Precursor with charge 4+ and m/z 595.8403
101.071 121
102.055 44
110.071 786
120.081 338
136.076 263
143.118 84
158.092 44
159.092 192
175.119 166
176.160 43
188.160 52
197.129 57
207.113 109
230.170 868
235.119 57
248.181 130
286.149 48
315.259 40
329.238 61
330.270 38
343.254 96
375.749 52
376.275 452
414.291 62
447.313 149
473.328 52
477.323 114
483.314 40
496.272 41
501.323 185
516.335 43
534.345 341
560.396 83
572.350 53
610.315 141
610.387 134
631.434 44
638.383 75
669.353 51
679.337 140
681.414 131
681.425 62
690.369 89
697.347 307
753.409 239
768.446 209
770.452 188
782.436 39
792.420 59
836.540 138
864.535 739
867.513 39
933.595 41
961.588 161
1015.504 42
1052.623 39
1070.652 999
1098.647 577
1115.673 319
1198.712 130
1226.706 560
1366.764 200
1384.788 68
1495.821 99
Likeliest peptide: [TMT6plex]-YK[TMT6plex]NPHQWTVSFGTK[TMT6plex]
Estimated confidence: secure, 99%
Modified residues: a TMT 6/10/11-plex tag on the N-terminus, a TMT 6/10/11-plex tag on K2 and a TMT 6/10/11-plex tag on K14; Monoisotopic mass: 2379.3308 Da; Mass error: +0.5 ppm; Intensity explained: 66%; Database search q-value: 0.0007; Protein: Transmembrane protease serine 11A (TMPRSS11A, Q6ZMR5); Protein positions: 232-245
Peaks accounted for:
- 1070.652: a5
- 230.170: cleaved tag
- 110.071: imm. H
- 864.535: b3
- 1098.647: b5
- 1226.706: b6
- 376.275: y1
- 534.345: y3
- 120.081: imm. F
- 136.076: imm. Y
- 768.446: y5
- 159.092: imm. W
- 961.588: b4
- 836.540: a3
- 681.414: y4
- 1198.712: a6
- 101.071: imm. Q
- 477.323: y2
- 1495.821: b8-H2O
- 235.119: internal PH
- 375.749: b2 2+
- 516.335: y3-H2O
- 933.595: a4
- 867.513: y6

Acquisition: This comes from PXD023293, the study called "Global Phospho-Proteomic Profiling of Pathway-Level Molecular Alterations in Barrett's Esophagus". The sample comes from Homo sapiens. Sample details: material: esophageal biopsy; multiplexed: Barrett's esophagus, paired adjacent normal and non-Barrett's control biopsies. The proteins had been digested by trypsin. Instrument: Q Exactive HF-X. Fragment m/z values are singly charged equivalents where a charge could be assigned, and as recorded otherwise.